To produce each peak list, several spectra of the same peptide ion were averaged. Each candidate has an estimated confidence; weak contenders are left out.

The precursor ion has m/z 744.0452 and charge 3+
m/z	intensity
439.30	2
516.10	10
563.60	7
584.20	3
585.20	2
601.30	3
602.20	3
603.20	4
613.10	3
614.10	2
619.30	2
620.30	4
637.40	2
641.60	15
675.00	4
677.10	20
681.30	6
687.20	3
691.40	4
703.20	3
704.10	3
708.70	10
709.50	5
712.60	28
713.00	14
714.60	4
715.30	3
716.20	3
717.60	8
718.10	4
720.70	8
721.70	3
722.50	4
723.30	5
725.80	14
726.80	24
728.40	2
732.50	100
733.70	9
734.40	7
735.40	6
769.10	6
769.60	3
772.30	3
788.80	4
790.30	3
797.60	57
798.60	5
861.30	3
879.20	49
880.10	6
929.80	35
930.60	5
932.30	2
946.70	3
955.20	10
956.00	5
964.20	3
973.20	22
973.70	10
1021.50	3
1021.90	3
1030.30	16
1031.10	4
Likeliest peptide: GNNSTYGLAAGVHTNNITNAIK
P(correct): 99%
Elemental formula: C94H152N30O33
Matched intensity: 39%
Taxon: Schizosaccharomyces pombe
Residues whose order the peaks leave open: G1-N2, G7-L8, G11-K22
Annotation:
m/z 641.60: y12²⁺
m/z 677.10: y13²⁺
m/z 712.60: y14²⁺
m/z 797.60: y16²⁺
m/z 879.20: y17²⁺
m/z 929.80: y18²⁺
m/z 973.20: y19²⁺
m/z 1030.30: y20²⁺
m/z 637.40: b6

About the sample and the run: Sample species: Schizosaccharomyces pombe. Ions fragmented via CID. MS2 resolution: low (0.5 m/z tolerance).